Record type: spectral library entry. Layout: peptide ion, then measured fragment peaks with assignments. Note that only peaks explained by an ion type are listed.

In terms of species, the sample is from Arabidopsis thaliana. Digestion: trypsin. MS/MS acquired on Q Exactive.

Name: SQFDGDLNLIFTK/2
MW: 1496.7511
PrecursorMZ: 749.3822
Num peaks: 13
147.113 8 y1
199.071 10 b2-NH3
216.098 71 b2
228.135 8 LN internal
248.156 16 y2
362.207 5 IFT internal
363.165 6 b3
395.230 27 y3
435.152 7 FDGD internal
508.313 14 y4
1020.573 26 y9
1135.593 55 y10
1282.661 100 y11
Match confidence: 99%

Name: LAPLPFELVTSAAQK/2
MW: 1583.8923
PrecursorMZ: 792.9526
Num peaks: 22
147.113 6 y1
173.129 5 VT-CO internal
183.149 28 PL-CO internal
185.127 6 b2
201.123 6 VT internal
211.144 18 PL internal
217.134 8 PF-CO internal
245.127 8 PF internal
282.180 19 b3
374.171 9 PFE internal
487.258 9 y5-NH3
586.326 6 PFELV internal
595.824 61 y11^2
605.325 19 y6
652.362 5 y12^2
700.887 16 y13^2
704.399 11 y7
817.482 13 y8
946.515 16 y9
1093.580 11 y10
1190.639 100 y11
1400.785 6 y13
Match confidence: 99%

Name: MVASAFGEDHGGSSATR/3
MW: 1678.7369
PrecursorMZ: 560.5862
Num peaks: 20
175.120 12 y1
203.120 77 a2
231.116 23 b2
302.154 6 b3
371.174 4 b4-H2O
386.688 12 y8^2
444.202 7 y9^2
499.722 5 y10-H2O^2
537.232 22 y11^2
578.288 10 y6
610.768 38 y12^2
635.310 29 y7
646.289 20 y13^2
689.803 50 y14^2
716.316 21 y15-H2O^2
725.321 100 y15^2
772.374 21 y8
774.857 16 y16^2
887.405 11 y9
1073.462 29 y11
Match confidence: 99%

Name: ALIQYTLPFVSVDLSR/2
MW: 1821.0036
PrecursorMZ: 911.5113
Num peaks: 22
157.133 4 a2
175.118 4 y1
185.126 8 b2
242.149 9 IQ internal
245.129 3 y2-NH3
292.128 3 QY internal
298.212 6 b3
375.235 6 y3
426.273 4 b4
589.334 3 b5
672.370 6 b6-H2O
676.361 7 y6
690.377 3 b6
753.898 4 y13-H2O^2
785.456 3 b7-H2O
922.500 3 y8
1001.523 3 y9-H2O
1019.548 100 y9
1132.630 18 y10
1233.677 38 b11
1396.741 32 y12
1524.801 11 y13
Match confidence: 99%

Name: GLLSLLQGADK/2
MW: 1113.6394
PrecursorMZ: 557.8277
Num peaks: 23
143.117 32 a2
147.113 6 y1
171.113 26 b2
173.129 11 LS-CO internal
201.124 12 LS internal
262.140 6 y2
284.197 10 b3
296.197 7 LLS-H2O internal
314.205 5 LLS internal
315.167 4 y3-H2O
333.177 11 y3
353.219 11 b4-H2O
371.231 5 b4
372.149 6 QGAD internal
390.200 26 y4
500.242 11 y5-H2O
501.234 15 y5-NH3
518.256 24 y5
631.343 53 y6
744.419 57 y7
813.448 8 y8-H2O
831.455 100 y8
944.543 31 y9
Match confidence: 99%